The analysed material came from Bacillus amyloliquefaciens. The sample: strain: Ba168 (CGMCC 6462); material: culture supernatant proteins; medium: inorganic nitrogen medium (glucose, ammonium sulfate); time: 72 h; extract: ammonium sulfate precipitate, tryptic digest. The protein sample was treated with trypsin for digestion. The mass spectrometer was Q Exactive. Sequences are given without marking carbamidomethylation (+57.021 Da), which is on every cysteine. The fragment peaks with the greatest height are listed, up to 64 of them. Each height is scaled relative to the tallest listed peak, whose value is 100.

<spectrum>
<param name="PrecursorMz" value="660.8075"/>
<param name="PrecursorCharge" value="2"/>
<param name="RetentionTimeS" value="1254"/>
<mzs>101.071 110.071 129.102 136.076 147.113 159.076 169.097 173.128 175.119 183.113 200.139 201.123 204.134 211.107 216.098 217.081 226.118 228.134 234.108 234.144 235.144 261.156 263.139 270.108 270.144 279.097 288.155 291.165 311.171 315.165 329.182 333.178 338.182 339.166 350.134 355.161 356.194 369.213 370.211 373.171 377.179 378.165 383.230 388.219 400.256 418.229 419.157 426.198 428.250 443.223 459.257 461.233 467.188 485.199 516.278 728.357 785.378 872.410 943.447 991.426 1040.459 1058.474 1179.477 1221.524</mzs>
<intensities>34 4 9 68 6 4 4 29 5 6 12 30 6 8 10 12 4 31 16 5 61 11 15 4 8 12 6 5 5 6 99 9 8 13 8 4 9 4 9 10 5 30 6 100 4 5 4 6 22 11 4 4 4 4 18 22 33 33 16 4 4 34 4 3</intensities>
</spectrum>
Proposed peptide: VYDASGPDGAPGSK (very strong, 99%)
Formula: C56H85N15O22
Error: +0.8 ppm
Backbone bonds with an ion: 11 of 13
Neutral mass: 1319.600 Da
Explained peaks: 129.102 (y1-18); 136.076 (immonium Y); 147.113 (y1); 159.076 (internal-AS); 169.097 (internal-AP); 216.098 (internal-ASG); 226.118 (internal-GAP); 234.144 (y2); 235.144 (a2); 263.139 (b2); 270.108 (internal-GPD); 279.097 (internal-YD); 291.165 (y3); 350.134 (internal-YDA); 370.211 (y4-18); 378.165 (b3); 388.219 (y4); 459.257 (y5); 516.278 (y6); 728.357 (y8); 785.378 (y9); 872.410 (y10); 943.447 (y11); 1040.459 (y12-18); 1058.474 (y12)